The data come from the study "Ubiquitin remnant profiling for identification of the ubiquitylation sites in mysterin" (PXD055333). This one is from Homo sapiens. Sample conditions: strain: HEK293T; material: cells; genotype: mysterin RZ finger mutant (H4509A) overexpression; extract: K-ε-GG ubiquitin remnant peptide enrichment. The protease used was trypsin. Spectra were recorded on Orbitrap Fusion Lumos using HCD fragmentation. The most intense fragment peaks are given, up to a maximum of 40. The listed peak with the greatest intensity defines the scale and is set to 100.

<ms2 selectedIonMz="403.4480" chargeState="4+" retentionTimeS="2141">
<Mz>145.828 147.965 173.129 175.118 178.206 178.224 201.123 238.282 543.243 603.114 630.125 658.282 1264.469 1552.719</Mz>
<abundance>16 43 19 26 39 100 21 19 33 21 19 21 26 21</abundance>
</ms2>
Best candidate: LSPEGQK(gg)VDHC(cam)AR, probability 0.90
Monoisotopic mass: 1609.7631 Da
Precursor error: -0.1 ppm
Share of listed intensity explained: 28%
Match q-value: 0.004
Protein's organism: Homo sapiens
Residues the ladder does not order: L1-S2, P3-V8, H10-A12
Fragment ions: a2 at 173.129, y1 at 175.118, b2 at 201.123, y4 at 543.243, y5 at 658.282